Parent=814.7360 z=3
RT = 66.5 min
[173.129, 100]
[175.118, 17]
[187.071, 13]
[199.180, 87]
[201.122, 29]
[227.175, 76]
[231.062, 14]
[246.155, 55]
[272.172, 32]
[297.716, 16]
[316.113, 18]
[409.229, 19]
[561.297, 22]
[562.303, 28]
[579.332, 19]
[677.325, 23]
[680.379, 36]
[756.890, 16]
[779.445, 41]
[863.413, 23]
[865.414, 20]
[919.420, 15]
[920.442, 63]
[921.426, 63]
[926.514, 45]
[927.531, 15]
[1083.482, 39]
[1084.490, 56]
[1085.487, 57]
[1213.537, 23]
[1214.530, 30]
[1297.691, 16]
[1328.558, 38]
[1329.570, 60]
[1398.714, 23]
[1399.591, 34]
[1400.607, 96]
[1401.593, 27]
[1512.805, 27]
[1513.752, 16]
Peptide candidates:
1. SIDDEEGALNTGSNLFVTGIHPR: 90%
Calculated mass: 2441.1823 Da
Share of listed intensity explained: 29%
Bonds covered: 10 of 22
Species: Aspergillus brasiliensis
Precursor neutral mass: 2441.186 Da
Explained peaks: 175.118 y1 | 272.172 y2 | 409.229 y3 | 579.332 y5 | 680.379 y6 | 779.445 y7 | 926.514 y8 | 1297.691 y12 | 756.890 y14 2+ | 201.122 b2 | 562.303 y5-NH3 | 173.129 a2 | 316.113 internal EEG

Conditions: The sample analysed here came from Aspergillus brasiliensis CBS 101740. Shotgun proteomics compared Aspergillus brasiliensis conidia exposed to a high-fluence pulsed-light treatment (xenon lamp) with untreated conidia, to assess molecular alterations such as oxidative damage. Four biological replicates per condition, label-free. The sample: strain: CBS 101740; material: conidia; treatment: untreated control; dose: 0 J/cm2. Proteins were cut into peptides with trypsin. The spectra were recorded on Q Exactive HF.